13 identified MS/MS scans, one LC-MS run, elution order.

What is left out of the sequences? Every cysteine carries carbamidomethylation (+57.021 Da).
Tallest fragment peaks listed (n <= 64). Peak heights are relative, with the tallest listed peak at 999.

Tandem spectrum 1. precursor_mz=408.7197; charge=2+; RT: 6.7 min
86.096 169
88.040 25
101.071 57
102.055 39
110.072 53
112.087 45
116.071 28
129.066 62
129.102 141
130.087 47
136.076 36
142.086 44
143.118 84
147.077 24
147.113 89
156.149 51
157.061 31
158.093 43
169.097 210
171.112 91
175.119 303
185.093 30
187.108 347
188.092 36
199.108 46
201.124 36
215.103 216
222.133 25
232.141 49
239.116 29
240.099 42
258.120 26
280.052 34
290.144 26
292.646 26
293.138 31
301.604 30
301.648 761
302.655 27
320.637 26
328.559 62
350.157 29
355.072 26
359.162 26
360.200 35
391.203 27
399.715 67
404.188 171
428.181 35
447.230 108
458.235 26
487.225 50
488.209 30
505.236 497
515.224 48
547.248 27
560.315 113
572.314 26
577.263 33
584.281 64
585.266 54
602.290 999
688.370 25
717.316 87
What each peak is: 175.12 (y1 +R) | 360.20 (y3 +NA) | 447.23 (y4 +S) | 560.32 (y5 +L) | 688.37 (y6 +Q) | 158.09 (y1-NH3) | 239.12 (b2-H2O) | 240.10 (b2-NH3) | 101.07 (a1) | 399.72 (prec-H2O^2) | 86.10 (immonium L/I) | 112.09 (immonium R-NH3)
Best match: QQLSNAR (very strong)
Calculated monoisotopic mass: 815.4250 Da
Likely interfering peptide: VDPTNDR, 2+, precursor 408.70. Ions: 215.10 (b2) | 290.14 (y2) | 404.19 (y3) | 505.24 (y4) | 602.29 (y5) | 717.32 (y6)

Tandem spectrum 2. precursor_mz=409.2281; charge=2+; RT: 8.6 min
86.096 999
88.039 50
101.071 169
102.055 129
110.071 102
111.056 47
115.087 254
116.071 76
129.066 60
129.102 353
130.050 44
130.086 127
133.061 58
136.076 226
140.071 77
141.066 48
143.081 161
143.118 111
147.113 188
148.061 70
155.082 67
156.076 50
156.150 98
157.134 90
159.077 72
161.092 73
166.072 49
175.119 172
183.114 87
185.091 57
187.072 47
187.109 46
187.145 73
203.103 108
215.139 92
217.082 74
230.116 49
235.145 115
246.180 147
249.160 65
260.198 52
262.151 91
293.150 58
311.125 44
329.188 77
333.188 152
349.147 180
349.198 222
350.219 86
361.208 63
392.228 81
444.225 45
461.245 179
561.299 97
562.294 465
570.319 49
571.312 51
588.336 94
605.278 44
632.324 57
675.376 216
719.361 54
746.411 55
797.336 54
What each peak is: 175.12 (y1 +R) | 262.15 (y2 +S) | 333.19 (y3 +A) | 461.25 (y4 +Q) | 562.29 (y5 +T) | 675.38 (y6 +L) | 746.41 (y7 +A) | 143.08 (b2 +AA) | 444.23 (y4-NH3) | 329.19 (y6-H2O^2) | 115.09 (a2) | 86.10 (immonium L/I) | 101.07 (immonium Q)
Best match: AALTQASR (very strong)
Calculated monoisotopic mass: 816.4454 Da

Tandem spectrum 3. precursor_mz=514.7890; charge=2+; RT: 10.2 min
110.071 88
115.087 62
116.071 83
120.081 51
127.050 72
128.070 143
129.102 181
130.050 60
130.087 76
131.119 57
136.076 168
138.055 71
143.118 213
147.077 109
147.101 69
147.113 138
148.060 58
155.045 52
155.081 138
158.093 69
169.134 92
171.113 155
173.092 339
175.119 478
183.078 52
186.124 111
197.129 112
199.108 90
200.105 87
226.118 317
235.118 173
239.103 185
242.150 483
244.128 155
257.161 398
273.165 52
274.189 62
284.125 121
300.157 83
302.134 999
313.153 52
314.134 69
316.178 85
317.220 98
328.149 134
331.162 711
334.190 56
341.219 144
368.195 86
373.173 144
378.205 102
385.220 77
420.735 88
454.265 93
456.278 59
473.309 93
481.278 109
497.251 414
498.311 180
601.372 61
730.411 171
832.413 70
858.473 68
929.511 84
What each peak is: 147.11 (y1 +K) | 317.22 (y3 +AV) | 473.31 (y5 +GV) | 601.37 (y6 +Q) | 730.41 (y7 +E) | 858.47 (y8 +Q) | 929.51 (y9 +A) | 171.11 (b2 +VA) | 129.10 (y1-H2O) | 130.09 (y1-NH3) | 456.28 (y5-NH3) | 420.74 (y8-H2O^2) | 143.12 (a2)
Best match: VAQEQGVAVK (strong)
Calculated monoisotopic mass: 1027.5662 Da

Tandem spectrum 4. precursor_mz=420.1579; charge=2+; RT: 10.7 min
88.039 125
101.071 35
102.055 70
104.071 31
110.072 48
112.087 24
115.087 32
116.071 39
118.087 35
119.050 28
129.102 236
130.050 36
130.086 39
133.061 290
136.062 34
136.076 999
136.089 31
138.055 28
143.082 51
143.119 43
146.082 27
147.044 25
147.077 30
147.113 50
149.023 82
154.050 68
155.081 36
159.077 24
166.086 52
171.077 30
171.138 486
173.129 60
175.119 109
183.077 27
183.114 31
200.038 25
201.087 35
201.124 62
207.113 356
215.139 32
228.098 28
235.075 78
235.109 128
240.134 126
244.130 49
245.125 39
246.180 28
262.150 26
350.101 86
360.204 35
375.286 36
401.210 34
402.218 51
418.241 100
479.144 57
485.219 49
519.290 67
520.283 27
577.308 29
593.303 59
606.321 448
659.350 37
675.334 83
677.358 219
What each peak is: 133.06 (y1 +N) | 235.08 (b2 +SM(ox)) | 350.10 (b3 +D) | 479.14 (b4 +E) | 171.08 (b2-CH4SO) | 88.04 (immonium D) | 102.06 (immonium E)
Best match: SM(ox)DELDN (strong)
Calculated monoisotopic mass: 838.3015 Da

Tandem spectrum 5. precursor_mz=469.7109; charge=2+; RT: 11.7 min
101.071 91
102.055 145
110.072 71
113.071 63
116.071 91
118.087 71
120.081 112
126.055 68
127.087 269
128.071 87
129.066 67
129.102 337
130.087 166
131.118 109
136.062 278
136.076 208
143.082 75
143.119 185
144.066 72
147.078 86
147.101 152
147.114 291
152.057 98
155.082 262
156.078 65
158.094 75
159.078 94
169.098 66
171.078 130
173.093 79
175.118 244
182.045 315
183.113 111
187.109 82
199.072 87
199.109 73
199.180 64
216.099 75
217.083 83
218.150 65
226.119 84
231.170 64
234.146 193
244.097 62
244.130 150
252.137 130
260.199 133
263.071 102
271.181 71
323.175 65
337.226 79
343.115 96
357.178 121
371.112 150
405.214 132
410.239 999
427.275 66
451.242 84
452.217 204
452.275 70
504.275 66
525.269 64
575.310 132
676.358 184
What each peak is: 147.11 (y1 +K) | 260.20 (y2 +L) | 504.28 (y4 +DE) | 575.31 (y5 +A) | 676.36 (y6 +T) | 263.07 (b2 +DM(ox)) | 129.10 (y1-H2O) | 130.09 (y1-NH3) | 244.13 (y4-NH3^2) | 199.07 (b2-CH4SO) | 102.06 (immonium E)
Best match: DM(ox)TADELK (strong)
Calculated monoisotopic mass: 937.4063 Da

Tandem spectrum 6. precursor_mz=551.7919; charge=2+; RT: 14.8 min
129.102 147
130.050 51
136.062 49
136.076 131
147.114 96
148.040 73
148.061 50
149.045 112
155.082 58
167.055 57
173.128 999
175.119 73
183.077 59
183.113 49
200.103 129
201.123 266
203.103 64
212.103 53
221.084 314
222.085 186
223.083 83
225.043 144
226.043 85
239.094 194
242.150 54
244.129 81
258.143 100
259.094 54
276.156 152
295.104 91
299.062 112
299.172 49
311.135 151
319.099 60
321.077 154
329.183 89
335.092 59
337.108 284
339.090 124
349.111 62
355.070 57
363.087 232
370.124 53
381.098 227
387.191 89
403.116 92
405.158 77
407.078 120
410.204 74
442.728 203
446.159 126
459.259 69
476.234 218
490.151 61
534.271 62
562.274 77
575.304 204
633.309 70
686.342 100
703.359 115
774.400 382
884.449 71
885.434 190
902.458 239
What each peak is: 147.11 (y1 +K) | 276.16 (y2 +E) | 476.23 (y4 +AE) | 575.30 (y5 +V) | 703.36 (y6 +Q) | 774.40 (y7 +A) | 902.46 (y8 +Q) | 201.12 (b2 +SL) | 329.18 (b3 +Q) | 129.10 (y1-H2O) | 258.14 (y2-H2O) | 387.19 (y3-H2O) | 686.34 (y6-NH3) | 884.45 (y8-H2O) | 885.43 (y8-NH3) | 442.73 (y8-H2O^2) | 183.11 (b2-H2O) | 173.13 (a2) | 200.10 (internal-QA) | 242.15 (internal-LQ) | 259.09 (internal-EE) | 299.17 (internal-AQV)
Best match: SLQAQVAEEK (very strong)
Calculated monoisotopic mass: 1101.5666 Da

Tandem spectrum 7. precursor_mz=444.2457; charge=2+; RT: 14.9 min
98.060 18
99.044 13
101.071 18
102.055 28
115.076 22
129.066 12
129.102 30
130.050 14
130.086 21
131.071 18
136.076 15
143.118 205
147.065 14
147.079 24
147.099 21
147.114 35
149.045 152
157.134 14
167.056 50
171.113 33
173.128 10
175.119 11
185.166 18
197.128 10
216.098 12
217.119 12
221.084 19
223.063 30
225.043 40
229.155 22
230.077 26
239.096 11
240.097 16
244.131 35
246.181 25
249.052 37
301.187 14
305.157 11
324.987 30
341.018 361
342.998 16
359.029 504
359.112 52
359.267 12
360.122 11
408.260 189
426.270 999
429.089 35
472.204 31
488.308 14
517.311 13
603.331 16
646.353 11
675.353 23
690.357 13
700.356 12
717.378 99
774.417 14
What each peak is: 147.11 (y1 +K) | 246.18 (y2 +V) | 359.27 (y3 +L) | 488.31 (y4 +E) | 603.33 (y5 +D) | 717.38 (y6 +N) | 171.11 (b2 +AV) | 129.10 (y1-H2O) | 130.09 (y1-NH3) | 229.16 (y2-NH3) | 700.36 (y6-NH3) | 143.12 (a2) | 102.06 (immonium E)
Best match: AVNDELVK (strong)
Calculated monoisotopic mass: 886.4760 Da

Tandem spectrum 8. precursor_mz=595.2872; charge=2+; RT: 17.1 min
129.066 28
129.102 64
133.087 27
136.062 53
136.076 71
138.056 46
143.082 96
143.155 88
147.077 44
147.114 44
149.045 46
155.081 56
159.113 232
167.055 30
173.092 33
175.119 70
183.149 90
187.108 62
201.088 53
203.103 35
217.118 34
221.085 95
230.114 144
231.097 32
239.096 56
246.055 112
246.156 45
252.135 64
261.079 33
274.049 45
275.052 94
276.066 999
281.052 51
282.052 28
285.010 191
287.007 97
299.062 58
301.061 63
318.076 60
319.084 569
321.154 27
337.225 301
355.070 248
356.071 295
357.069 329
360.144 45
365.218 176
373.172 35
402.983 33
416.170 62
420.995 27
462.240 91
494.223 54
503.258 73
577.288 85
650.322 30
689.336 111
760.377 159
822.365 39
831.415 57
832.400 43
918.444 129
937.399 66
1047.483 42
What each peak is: 175.12 (y1 +R) | 246.16 (y2 +A) | 503.26 (y4 +QE) | 689.34 (y5 +W) | 760.38 (y6 +A) | 831.42 (y7 +A) | 918.44 (y8 +S) | 1047.48 (y9 +E) | 143.08 (b2 +AA)
Best match: AAESAAWQEAR (strong)
Calculated monoisotopic mass: 1188.5523 Da

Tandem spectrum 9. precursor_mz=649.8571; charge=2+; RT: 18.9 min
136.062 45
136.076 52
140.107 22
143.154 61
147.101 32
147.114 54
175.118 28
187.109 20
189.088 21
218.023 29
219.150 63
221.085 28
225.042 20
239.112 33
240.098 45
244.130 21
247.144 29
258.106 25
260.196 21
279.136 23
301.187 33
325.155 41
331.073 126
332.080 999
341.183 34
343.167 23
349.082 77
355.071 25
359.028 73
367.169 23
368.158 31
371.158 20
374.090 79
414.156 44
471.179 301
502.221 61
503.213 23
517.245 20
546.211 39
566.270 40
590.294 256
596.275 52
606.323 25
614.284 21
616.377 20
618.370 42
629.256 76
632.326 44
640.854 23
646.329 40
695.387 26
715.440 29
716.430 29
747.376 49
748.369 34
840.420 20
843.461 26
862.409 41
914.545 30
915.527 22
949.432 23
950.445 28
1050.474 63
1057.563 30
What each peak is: 147.11 (y1 +K) | 260.20 (y2 +L) | 616.38 (y5 +EQV) | 715.44 (y6 +V) | 914.55 (y8 +AQ) | 239.11 (b2-H2O) | 240.10 (b2-NH3) | 367.17 (b3-H2O) | 368.16 (b3-NH3) | 566.27 (b5-H2O) | 640.85 (prec-H2O^2)
Best match: QQQAQVEQVLK (strong)
Calculated monoisotopic mass: 1297.6990 Da

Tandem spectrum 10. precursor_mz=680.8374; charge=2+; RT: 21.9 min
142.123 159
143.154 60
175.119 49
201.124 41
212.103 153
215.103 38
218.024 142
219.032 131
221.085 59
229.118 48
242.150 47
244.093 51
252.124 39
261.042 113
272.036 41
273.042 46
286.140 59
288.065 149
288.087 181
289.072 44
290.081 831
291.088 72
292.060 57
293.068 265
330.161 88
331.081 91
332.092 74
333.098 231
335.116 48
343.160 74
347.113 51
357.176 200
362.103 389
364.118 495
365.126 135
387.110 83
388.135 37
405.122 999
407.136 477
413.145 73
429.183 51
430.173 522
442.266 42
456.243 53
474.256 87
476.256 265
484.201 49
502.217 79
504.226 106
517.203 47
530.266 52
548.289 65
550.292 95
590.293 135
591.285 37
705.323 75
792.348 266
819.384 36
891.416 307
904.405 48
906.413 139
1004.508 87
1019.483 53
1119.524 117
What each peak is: 175.12 (y1 +R) | 590.29 (y5) | 705.32 (y6 +D) | 792.35 (y7 +S) | 891.42 (y8 +V) | 1004.51 (y9 +I) | 1119.52 (y10 +D) | 242.15 (b3 +AGI) | 357.18 (b4 +D)
Best match: AGIDIVSDGEQTR (strong)
Calculated monoisotopic mass: 1359.6630 Da
Likely interfering peptide: VDQLSNDVNAMR, 2+, precursor 681.33. Ions: 215.10 (b2) | 343.16 (b3) | 456.24 (b4) | 819.38 (y7) | 906.41 (y8)

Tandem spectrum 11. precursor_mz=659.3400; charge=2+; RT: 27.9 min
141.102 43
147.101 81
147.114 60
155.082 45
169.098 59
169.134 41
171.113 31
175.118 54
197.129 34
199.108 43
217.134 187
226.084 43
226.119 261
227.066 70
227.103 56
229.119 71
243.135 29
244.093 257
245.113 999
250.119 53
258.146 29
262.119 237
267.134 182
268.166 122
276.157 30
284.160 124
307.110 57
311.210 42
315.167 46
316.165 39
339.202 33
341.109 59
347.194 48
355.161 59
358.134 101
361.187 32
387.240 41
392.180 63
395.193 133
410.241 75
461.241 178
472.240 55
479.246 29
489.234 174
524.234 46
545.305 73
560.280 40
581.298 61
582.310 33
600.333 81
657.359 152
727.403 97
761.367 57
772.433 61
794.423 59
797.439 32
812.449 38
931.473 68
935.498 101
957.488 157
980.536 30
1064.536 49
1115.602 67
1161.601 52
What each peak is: 147.11 (y1 +K) | 276.16 (y2 +E) | 761.37 (y7) | 957.49 (y9 +PV) | 479.25 (y9^2) | 262.12 (b2 +FN) | 361.19 (b3 +V) | 258.15 (y2-H2O)
Best match: FNVPVADADLEK (strong)
Calculated monoisotopic mass: 1316.6612 Da
Likely interfering peptide: DQNYPGAIAIHHPNVAEK, 3+, precursor 658.66. Ions: 244.09 (b2) | 347.19 (y3) | 358.13 (b3) | 657.36 (y6) | 931.47 (y8) | 1115.60 (y10)

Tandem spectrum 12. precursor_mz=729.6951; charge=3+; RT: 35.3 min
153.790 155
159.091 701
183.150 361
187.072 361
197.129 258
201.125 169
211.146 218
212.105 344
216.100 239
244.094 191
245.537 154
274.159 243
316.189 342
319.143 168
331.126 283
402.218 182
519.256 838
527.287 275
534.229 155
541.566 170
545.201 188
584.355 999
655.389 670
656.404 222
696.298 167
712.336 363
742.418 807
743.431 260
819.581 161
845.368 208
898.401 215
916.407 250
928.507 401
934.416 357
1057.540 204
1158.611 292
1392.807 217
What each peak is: 584.36 (y5) | 655.39 (y6 +A) | 742.42 (y7 +S) | 928.51 (y8 +W) | 1057.54 (y9 +E) | 1158.61 (y10 +T) | 187.07 (b2 +DA) | 845.37 (b9) | 916.41 (b10 +A) | 898.40 (b10-H2O) | 183.15 (internal-PI-CO) | 211.15 (internal-PI) | 159.09 (immonium W)
Best match: DALNSGDTAAITEWSAPIQAR (strong)
Calculated monoisotopic mass: 2186.0604 Da

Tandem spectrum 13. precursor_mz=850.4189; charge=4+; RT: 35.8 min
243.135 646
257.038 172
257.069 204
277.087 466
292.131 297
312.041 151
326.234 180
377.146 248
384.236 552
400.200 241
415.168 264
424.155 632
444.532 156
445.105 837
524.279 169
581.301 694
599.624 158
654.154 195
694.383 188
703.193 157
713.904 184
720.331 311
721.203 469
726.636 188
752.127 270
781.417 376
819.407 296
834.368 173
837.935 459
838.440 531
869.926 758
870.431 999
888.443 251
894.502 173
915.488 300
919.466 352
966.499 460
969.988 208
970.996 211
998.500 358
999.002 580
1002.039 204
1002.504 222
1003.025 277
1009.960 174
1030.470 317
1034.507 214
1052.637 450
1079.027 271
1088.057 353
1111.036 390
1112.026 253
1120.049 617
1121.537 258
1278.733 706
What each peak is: 524.28 (y4) | 581.30 (y5 +G) | 694.38 (y6 +L) | 781.42 (y7 +S) | 894.50 (y8 +L) | 869.93 (y16^2) | 919.47 (y17^2 +V) | 969.99 (y18^2 +T) | 998.50 (y19^2 +G) | 1120.05 (y22^2 +GDA) | 243.14 (b2 +LE) | 720.33 (b5 +YQW) | 819.41 (b6 +V) | 966.50 (y19-CH4SO^2) | 1111.04 (y22-H2O^2) | 1030.47 (b8-NH3) | 400.20 (internal-WVN) | 870.43 (y16^2 M+1) | 999.00 (y19^2 M+1)
Best match: LEYQWVNNIGDAGTVGTRPDNGM(ox)LSLGVSYR (strong)
Calculated monoisotopic mass: 3397.6361 Da

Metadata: Proteolytic enzyme: trypsin. The instrument in this experiment was Orbitrap Exploris 240; ions were fragmented by HCD.